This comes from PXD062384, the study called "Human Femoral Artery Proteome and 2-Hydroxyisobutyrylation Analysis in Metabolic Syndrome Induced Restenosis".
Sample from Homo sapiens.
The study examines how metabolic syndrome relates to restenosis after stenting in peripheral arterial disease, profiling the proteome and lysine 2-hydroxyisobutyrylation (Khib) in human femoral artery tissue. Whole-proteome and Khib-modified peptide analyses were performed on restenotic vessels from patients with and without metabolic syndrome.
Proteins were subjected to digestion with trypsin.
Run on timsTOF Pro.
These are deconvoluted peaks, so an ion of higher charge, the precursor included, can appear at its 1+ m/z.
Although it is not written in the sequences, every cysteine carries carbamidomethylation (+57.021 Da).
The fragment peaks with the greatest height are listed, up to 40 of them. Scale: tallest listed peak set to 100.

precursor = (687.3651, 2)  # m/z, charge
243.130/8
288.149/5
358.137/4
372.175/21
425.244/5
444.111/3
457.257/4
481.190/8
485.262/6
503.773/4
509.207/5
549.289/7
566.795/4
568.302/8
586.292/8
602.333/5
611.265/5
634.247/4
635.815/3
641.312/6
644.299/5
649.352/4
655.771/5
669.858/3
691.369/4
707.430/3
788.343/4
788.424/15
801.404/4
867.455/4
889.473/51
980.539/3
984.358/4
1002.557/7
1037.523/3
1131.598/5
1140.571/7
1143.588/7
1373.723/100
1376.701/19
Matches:
- LEEITVSRPDSK - 99%
Modified residues: none
Chemical formula: C58H100N16O22
Monoisotopic mass: 1372.7198 Da
Error: -3.0 ppm
Backbone bonds with an ion: 6 of 11
Species: Homo sapiens
Assigned peaks: 602.33 is y5; 788.42 is y7; 889.47 is y8; 1002.56 is y9; 1131.60 is y10; 243.13 is b2; 372.18 is b3; 485.26 is b4; 1140.57 is b10; 568.30 is b5-H2O; 1373.72 is p